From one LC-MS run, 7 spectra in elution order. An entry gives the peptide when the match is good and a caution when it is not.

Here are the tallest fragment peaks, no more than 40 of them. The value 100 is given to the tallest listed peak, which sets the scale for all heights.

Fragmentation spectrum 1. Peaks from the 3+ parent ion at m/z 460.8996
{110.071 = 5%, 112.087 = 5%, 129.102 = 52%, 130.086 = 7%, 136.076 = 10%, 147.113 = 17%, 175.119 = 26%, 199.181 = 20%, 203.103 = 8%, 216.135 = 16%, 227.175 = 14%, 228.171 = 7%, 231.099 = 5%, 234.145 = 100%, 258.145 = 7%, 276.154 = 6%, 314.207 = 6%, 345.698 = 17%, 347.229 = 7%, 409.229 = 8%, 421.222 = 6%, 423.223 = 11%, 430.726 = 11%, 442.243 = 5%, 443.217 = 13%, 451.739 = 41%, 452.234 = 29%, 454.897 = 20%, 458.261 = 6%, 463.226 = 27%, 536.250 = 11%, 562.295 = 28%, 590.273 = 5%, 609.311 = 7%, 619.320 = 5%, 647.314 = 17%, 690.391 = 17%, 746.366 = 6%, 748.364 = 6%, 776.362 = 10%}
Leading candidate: YYRKPHTMER [very likely, 90%]
Labelled peaks: imm(H) = 110.071 | imm(R-NH3) = 112.087 | imm(Y) = 136.076 | y1 = 175.119 | b6++ = 423.223 | p-H2O+++ = 454.897 | y4 = 536.250 | y9++ = 609.311

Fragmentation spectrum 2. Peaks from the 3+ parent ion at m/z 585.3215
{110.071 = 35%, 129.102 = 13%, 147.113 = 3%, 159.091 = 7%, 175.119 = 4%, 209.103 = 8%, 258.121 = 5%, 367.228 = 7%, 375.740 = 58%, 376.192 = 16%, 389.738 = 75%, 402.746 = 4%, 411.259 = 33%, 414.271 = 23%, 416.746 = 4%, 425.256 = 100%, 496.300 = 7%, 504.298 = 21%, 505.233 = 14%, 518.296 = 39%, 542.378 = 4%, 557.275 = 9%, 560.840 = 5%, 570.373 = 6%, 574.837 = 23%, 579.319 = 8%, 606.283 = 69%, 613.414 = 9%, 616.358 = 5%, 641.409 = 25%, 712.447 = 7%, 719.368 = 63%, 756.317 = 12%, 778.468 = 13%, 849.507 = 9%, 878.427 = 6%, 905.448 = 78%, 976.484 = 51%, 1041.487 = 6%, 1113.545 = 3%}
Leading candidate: RKTAIAHAWLTEGSGR [near certain, 99%]
Labelled peaks: imm(H) = 110.071 | imm(W) = 159.091 | y1 = 175.119 | int AH = 209.103 | int AW = 258.121 | y4 = 376.192 | b7++ = 389.738 | b8-NH3++ = 416.746 | b8++ = 425.256 | y5 = 505.233 | b9++ = 518.296 | a5 = 542.378 | y10++ = 557.275 | b5 = 570.373 | b10++ = 574.837 | p-H2O+++ = 579.319 | y6 = 606.283 | a6 = 613.414 | b11-H2O++ = 616.358 | b6 = 641.409 | y7 = 719.368 | b7 = 778.468 | b8 = 849.507 | y8 = 905.448 | y9 = 976.484 | y10 = 1113.545
Looks chimeric with: KYGYEDPGLK [z=2] - y1 = 147.113 | y4 = 414.271 | b6 = 756.317 | y8 = 878.427 | y9 = 1041.487

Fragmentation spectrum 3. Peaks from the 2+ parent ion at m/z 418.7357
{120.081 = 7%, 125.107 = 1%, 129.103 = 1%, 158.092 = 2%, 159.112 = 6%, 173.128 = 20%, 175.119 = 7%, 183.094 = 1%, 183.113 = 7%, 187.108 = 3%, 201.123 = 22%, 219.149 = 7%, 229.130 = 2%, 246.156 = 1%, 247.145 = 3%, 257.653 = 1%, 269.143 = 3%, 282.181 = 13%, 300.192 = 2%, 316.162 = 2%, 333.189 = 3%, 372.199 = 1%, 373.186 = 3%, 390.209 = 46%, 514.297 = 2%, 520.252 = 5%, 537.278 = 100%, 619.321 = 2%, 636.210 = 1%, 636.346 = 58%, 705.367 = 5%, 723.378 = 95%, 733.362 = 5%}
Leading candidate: ISVFGSAR [near certain, 99%]
Labelled peaks: imm(F) = 120.081 | y1-NH3 = 158.092 | int SV-CO = 159.112 | a2 = 173.128 | y1 = 175.119 | b2-H2O = 183.113 | int SV = 187.108 | b2 = 201.123 | int VF-CO = 219.149 | y2-NH3 = 229.130 | y2 = 246.156 | int VF = 247.145 | y5++ = 269.143 | b3-H2O = 282.181 | b3 = 300.192 | y3-NH3 = 316.162 | y3 = 333.189 | y4-H2O = 372.199 | y4-NH3 = 373.186 | y4 = 390.209 | y5-NH3 = 520.252 | y5 = 537.278 | y6-NH3 = 619.321 | y6 = 636.346 | y7-H2O = 705.367 | y7 = 723.378

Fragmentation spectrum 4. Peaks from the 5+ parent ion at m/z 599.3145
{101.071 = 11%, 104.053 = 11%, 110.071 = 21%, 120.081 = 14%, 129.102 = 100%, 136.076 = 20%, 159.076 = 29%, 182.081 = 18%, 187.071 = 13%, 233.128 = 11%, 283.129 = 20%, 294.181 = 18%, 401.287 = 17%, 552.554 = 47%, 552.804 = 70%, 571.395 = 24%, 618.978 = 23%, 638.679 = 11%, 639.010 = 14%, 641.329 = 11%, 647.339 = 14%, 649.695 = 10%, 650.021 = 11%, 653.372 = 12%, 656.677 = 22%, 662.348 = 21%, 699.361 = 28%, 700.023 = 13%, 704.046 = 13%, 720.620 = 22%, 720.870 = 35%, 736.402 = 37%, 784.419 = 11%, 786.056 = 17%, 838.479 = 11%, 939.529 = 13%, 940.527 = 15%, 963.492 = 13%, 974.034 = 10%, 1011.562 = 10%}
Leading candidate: LGFKGLAENHPAYERGNIQMELKITY [very likely, 90%]
Labelled peaks: imm(Q) = 101.071 | imm(M) = 104.053 | imm(H) = 110.071 | imm(F) = 120.081 | imm(Y) = 136.076 | y1 = 182.081 | y2 = 283.129 | b17+++ = 618.978 | b18+++ = 656.677 | b19+++ = 699.361 | b21+++ = 786.056 | y16++ = 963.492

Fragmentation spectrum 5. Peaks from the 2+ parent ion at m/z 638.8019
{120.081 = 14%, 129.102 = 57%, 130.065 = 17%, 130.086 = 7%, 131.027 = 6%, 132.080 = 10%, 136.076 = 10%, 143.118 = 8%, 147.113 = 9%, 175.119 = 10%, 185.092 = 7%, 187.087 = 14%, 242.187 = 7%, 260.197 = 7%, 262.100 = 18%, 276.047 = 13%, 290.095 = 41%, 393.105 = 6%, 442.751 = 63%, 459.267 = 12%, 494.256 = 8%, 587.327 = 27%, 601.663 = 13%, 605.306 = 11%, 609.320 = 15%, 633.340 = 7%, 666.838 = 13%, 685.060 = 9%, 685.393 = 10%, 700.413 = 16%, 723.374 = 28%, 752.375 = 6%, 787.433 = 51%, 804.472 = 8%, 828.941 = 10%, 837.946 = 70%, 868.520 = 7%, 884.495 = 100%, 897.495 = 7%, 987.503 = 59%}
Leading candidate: CWCPSIQNLGR [near certain, 99%]
Labelled peaks: y1 = 175.119 | int PS = 185.092 | a2 = 262.100 | b2 = 290.095 | b3 = 393.105 | y8++ = 442.751 | y4 = 459.267 | y9++ = 494.256 | y5 = 587.327 | y6 = 700.413 | y8 = 884.495 | y9 = 987.503

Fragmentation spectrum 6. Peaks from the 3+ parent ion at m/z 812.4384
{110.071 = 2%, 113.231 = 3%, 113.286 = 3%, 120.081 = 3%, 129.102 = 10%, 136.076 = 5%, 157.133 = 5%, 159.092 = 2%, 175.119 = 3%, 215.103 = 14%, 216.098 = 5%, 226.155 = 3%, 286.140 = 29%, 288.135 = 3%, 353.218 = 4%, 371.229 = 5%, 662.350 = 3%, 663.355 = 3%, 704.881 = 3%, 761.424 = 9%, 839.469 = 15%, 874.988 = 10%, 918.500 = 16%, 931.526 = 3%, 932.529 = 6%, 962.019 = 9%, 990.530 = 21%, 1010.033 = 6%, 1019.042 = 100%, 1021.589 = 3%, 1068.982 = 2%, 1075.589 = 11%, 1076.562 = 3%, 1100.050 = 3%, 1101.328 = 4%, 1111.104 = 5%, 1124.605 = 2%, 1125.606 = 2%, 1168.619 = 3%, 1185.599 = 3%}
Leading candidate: VDAIGGSSAGVIINSEVRTSSLFR [near certain, 99%]
Labelled peaks: imm(F) = 120.081 | y1 = 175.119 | b2 = 215.103 | int SAG = 216.098 | b3 = 286.140 | y12++ = 704.881 | y13++ = 761.424 | y15++ = 839.469 | y16++ = 874.988 | y17++ = 918.500 | y18++ = 962.019 | y19++ = 990.530 | y20-H2O++ = 1010.033 | y20++ = 1019.042 | y21++ = 1075.589 | y22++ = 1111.104 | y23++ = 1168.619

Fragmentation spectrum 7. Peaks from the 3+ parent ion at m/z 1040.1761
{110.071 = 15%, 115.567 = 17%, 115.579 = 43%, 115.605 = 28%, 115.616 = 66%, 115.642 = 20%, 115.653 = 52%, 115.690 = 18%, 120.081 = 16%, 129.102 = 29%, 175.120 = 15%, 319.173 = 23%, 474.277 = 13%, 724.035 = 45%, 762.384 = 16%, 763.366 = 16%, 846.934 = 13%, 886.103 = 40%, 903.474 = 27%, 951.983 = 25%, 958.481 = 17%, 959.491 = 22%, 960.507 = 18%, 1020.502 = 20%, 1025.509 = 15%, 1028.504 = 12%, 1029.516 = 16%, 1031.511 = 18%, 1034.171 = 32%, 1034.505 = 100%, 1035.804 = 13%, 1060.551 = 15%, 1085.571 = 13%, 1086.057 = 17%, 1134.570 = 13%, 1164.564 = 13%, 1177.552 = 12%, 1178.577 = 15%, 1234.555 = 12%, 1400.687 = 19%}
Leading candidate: VFTDELEDLARTQIRDVCNHPAFEGSR [toss-up, 60%]; or anything else [toss-up, 40%]
Labelled peaks: imm(H) = 110.071 | imm(F) = 120.081 | y1 = 175.120 | y3 = 319.173 | y7 = 763.366 | b16++ = 951.983 | y18-NH3++ = 1020.502 | p-H2O+++ = 1034.171 | p-NH3+++ = 1034.505 | y19++ = 1085.571 | y20-NH3++ = 1134.570 | b20++ = 1178.577 | b24++ = 1400.687

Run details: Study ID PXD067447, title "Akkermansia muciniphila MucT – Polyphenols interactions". The sample comes from Akkermansia muciniphila ATCC BAA-835. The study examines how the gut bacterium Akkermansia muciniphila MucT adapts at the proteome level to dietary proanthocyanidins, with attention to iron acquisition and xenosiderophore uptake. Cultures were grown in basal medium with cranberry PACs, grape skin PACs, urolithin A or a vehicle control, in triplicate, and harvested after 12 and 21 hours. Sample details: strain: MucT (ATCC BAA-835); material: cells; medium: basal medium; treatment: vehicle control; time: 21 h. The proteins were cleaved with trypsin. Which instrument and fragmentation? Orbitrap Exploris 480 and HCD.